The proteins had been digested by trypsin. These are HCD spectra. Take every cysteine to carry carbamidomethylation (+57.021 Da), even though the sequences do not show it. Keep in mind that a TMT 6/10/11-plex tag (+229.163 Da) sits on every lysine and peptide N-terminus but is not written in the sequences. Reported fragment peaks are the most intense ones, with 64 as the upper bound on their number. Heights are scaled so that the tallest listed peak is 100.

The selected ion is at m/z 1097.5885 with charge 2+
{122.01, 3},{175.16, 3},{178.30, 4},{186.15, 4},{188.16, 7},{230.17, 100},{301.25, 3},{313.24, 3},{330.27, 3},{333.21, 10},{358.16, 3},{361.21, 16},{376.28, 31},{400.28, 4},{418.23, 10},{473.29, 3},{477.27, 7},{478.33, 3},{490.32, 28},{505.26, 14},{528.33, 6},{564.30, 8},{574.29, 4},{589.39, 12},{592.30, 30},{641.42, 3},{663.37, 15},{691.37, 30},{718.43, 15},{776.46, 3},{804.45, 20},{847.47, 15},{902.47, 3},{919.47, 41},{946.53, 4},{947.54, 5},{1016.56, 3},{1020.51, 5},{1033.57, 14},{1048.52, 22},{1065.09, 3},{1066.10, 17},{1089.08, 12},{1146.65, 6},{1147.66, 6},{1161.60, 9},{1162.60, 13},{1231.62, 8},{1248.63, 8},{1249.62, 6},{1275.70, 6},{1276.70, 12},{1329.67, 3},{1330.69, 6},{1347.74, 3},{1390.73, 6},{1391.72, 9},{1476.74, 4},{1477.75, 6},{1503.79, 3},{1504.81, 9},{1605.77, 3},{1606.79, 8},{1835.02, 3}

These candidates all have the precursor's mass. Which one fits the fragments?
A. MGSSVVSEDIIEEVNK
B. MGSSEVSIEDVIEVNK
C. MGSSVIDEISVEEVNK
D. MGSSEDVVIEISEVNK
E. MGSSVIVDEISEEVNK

The answer is C. b and y ions matched in the spectrum: 13 for A, 11 for B, 23 for C, 10 for D and 15 for E.

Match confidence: secure
Fragment assignments: y1 at 376.28 | y2 at 490.32 | y3 at 589.39 | y4 at 718.43 | y5 at 847.47 | y6 at 946.53 | y7 at 1033.57 | y8 at 1146.65 | y9 at 1275.70 | y10 at 1390.73 | y11 at 1503.79 | b1 at 361.21 | b2 at 418.23 | b3 at 505.26 | b4 at 592.30 | b5 at 691.37 | b6 at 804.45 | b7 at 919.47 | b8 at 1048.52 | b9 at 1161.60 | b10 at 1248.63 | b12 at 1476.74 | b13 at 1605.77 | y2-NH3 at 473.29 | y7-NH3 at 1016.56 | b4-H2O at 574.29 | a1 at 333.21 | a3 at 477.27 | a4 at 564.30 | a5 at 663.37 | a6 at 776.46 | precursor-NH3^2+ at 1089.08 | int IDE at 358.16 | cleaved tag at 230.17 | y8 isotope at 1147.66 | b9 isotope at 1162.60 | b12 isotope at 1477.75